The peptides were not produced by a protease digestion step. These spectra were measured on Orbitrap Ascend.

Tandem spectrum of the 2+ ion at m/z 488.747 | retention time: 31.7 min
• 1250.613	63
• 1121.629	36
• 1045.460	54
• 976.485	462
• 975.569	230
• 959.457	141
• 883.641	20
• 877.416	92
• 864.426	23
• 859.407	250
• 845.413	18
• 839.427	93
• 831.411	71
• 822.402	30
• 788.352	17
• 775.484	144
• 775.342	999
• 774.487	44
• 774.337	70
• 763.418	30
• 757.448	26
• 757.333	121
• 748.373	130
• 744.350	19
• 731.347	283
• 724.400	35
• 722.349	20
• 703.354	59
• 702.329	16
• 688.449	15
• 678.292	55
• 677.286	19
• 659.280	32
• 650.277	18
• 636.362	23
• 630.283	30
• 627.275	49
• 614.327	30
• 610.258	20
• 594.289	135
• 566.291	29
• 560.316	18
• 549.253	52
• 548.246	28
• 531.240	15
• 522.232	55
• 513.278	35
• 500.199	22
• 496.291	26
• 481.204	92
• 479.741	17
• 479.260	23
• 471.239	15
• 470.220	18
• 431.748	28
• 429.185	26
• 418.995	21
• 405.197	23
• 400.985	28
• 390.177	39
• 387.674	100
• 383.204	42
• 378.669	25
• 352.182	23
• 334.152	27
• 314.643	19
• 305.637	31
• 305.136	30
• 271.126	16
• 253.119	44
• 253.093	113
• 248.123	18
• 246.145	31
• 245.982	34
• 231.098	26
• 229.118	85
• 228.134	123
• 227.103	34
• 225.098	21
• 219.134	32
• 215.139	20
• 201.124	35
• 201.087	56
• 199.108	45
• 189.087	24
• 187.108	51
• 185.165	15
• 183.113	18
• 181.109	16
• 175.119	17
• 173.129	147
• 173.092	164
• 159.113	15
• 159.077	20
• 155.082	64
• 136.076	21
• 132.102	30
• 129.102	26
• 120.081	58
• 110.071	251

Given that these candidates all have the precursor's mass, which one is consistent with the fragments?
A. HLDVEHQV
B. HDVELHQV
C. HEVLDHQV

B, sequence HDVELHQV.

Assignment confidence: confident, 99%
Ions assigned: y2 246.145; y3 383.204; y4 496.291; y6 724.400; y7 839.427; b2 253.093; b4 481.204; b5 594.289; b6 731.347; b7 859.407; y2-H2O 228.134; y2-NH3 229.118; y4-NH3 479.260; y7-NH3 822.402; b3-H2O 334.152; a2 225.098; a5 566.291; a6 703.354; a7 831.411; p-H2O^2 479.741; p 976.485; immonium H 110.071